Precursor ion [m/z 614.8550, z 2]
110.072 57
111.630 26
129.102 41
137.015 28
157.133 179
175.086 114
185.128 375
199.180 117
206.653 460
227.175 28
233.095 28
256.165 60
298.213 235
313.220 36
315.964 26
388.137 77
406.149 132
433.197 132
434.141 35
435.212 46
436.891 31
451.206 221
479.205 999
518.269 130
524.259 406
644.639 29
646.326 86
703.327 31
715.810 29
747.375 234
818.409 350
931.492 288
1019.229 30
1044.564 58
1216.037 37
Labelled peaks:
| m/z | ion |
|---|---|
| 518.269 | y5 |
| 646.326 | y6 |
| 747.375 | y7 |
| 818.409 | y8 |
| 931.492 | y9 |
| 185.128 | b2 |
| 298.213 | b3 |
| 157.133 | a2 |
Best hit: ALIIATQGQASR
Match probability: 0.99
Mods: none; Molecular formula: C52H93N17O17; Theoretical neutral mass: 1227.6935 Da; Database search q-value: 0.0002; Source protein: Type 2 DNA topoisomerase 6 subunit A (top6A, Q8U0K9); Taxon: Pyrococcus furiosus; Order taken from the database: A1-L2, G8-R12

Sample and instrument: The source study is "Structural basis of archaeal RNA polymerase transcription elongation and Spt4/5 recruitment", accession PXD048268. The sample under study is from Pyrococcus furiosus. Sample conditions: strain: HisOnly; material: His-tag affinity eluate from cell lysate; genotype: plasmid expressing 6xHis-tag only; treatment: pulldown bait: His-tag only (control); time: 12 hours growth; medium: half-strength SME with yeast extract, peptone, pyruvate; setting: 95 °C, anaerobic. Proteins were digested with trypsin. Instrument = Q Exactive HF.